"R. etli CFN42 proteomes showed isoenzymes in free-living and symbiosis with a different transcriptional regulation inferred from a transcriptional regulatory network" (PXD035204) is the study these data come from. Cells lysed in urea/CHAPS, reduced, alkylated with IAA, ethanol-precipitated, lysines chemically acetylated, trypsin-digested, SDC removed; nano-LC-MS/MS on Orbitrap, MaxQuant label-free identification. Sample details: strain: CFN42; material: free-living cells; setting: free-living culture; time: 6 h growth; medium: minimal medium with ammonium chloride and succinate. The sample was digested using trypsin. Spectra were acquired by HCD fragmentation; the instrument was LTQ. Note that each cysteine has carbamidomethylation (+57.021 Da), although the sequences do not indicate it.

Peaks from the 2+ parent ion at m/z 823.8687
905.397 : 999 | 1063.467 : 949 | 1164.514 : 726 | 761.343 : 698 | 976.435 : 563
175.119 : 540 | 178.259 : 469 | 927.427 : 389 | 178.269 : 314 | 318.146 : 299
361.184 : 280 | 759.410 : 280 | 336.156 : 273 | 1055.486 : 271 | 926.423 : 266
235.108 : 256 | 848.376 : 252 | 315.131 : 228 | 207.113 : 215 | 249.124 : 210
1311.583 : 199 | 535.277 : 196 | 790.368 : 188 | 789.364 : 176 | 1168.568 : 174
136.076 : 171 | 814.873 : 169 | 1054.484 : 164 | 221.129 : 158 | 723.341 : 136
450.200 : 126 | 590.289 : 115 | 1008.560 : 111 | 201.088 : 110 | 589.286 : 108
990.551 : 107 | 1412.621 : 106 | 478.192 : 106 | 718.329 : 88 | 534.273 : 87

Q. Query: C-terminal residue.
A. It is arginine (R).

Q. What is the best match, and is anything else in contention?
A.
1. AYTFTSAGSPSTDADR	very strong

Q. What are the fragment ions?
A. immonium Y 136.08, y1 175.12, a2 207.11, int TF-28 221.13, b2 235.11, int TF 249.12, b3-18 318.15, b3 336.16, y3 361.18, y7 761.34, y8 848.38, y9 905.40, y10 976.44, y11 1063.47, y12 1164.51, y13 1311.58, y14 1412.62

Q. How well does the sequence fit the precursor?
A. The theoretical m/z is 823.8683, which gives an error of +0.5 ppm.

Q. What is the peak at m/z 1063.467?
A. m/z 1063.467 is identified as y11, representing the last 11 residues (SAGSPSTDADR), charge 1+.